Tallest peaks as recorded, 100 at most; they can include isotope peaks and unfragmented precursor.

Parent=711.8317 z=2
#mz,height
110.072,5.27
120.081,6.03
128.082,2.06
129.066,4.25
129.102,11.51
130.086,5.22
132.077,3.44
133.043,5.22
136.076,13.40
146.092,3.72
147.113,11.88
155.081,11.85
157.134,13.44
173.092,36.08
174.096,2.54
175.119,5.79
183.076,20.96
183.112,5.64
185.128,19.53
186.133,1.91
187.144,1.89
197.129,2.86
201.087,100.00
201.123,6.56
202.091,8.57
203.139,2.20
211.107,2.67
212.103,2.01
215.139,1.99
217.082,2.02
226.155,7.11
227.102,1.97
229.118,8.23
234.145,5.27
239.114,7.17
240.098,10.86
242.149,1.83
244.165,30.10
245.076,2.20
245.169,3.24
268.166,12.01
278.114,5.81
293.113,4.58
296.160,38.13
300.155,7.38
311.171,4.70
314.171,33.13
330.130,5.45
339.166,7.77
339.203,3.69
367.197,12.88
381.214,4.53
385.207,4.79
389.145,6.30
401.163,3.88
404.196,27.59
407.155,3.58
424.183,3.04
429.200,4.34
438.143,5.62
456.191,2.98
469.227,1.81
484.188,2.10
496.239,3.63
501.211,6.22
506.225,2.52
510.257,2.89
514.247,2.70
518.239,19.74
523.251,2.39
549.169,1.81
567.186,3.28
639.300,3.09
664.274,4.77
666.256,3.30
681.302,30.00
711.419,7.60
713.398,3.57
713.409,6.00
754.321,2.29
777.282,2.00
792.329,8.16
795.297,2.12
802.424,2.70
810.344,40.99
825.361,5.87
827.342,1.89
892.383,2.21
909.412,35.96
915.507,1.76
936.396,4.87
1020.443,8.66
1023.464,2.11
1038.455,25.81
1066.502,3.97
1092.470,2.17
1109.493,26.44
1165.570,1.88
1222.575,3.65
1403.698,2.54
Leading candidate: EALAEVEYNC(cam)PK
P(correct): 0.99
Could also be: none
Mods: carbamidomethylation on C10
Precursor mass error: -0.6 ppm
Matched intensity: 77%
Cleavages seen: 10 of 11
Observed mass: 1421.649 Da
Ion assignments:
mz,ion
201.087,b2
810.344,y6
296.160,b3-H2O
173.092,a2
909.412,y7
314.171,b3
244.165,y2
681.302,y5
404.196,y3
1109.493,y9
1038.455,y8
183.076,b2-H2O
518.239,y4
185.128,int. AL
157.134,int. AL-CO
136.076,Y immonium
367.197,b4-H2O
147.113,y1
129.102,y1-H2O
1020.443,y8-H2O
202.091,b2 iso1
229.118,int. EV
792.329,y6-H2O
300.155,int. AEV
226.155,y2-H2O
201.123,int. EV-CO
389.145,int. EYN-H2O
501.211,y4-NH3
278.114,int. YN
438.143,int. YNC(cam)
133.043,C(cam) immonium
130.086,y1-NH3
385.207,b4
664.274,y5-NH3
293.113,int. EY
429.200,int. AEVE
1222.575,y10
496.239,b5-H2O
407.155,int. EYN
567.186,int. EYNC(cam)
245.169,y2 iso1
514.247,b5
211.107,int. EV-H2O
174.096,a2 iso1
506.225,int. VEYN
892.383,y7-NH3
1092.470,y9-NH3
186.133,int. AL iso1

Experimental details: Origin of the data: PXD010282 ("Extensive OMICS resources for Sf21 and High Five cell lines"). Species listed for the study: Spodoptera frugiperda and Trichoplusia ni. Conditions of this sample: strain: Sf21; material: cells; extract: tryptic peptides, high pH reversed-phase prefractionated; method: MaxQuant Andromeda peak list, HCD FTMS. For digestion, trypsin was used. Fragment peaks have been charge-reduced to 1+ wherever their charge could be determined.